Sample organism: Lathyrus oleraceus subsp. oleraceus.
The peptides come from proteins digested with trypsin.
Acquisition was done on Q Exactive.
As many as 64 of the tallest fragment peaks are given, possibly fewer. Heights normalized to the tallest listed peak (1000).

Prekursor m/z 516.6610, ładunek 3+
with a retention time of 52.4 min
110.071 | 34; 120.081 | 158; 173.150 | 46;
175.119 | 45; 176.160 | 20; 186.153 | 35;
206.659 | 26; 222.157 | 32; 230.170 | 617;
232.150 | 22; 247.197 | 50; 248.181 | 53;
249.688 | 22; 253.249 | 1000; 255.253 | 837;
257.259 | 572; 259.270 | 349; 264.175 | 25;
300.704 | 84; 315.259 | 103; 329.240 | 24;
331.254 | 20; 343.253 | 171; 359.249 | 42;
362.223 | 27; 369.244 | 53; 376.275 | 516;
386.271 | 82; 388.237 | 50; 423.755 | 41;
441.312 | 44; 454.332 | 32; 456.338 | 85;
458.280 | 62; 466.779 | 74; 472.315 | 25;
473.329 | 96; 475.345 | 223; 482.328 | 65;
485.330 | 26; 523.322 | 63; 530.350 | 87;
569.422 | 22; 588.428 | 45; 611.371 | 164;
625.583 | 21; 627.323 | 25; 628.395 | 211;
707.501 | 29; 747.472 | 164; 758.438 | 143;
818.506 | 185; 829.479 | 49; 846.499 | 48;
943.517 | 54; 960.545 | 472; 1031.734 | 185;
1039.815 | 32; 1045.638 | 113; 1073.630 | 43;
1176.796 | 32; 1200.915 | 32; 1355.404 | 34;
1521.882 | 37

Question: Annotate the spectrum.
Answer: 120.081 is imm. F; 230.170 is cleaved tag; 359.249 is y(1)-17; 376.275 is y(1); 386.271 is b(1); 388.237 is b(4)^2+; 423.755 is b(5)^2+; 475.345 is y(2); 482.328 is b(2)-17; 588.428 is y(3); 611.371 is b(3)-17; 628.395 is b(3); 758.438 is b(4)-17; 818.506 is a(5); 829.479 is b(5)-17; 846.499 is b(5); 943.517 is b(6)-17; 960.545 is b(6); 1045.638 is a(7); 1073.630 is b(7)

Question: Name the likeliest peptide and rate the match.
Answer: [+229.1629]-RIEFANLVK[+229.1629], confident, 99%

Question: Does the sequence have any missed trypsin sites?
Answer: n = 1; after R1.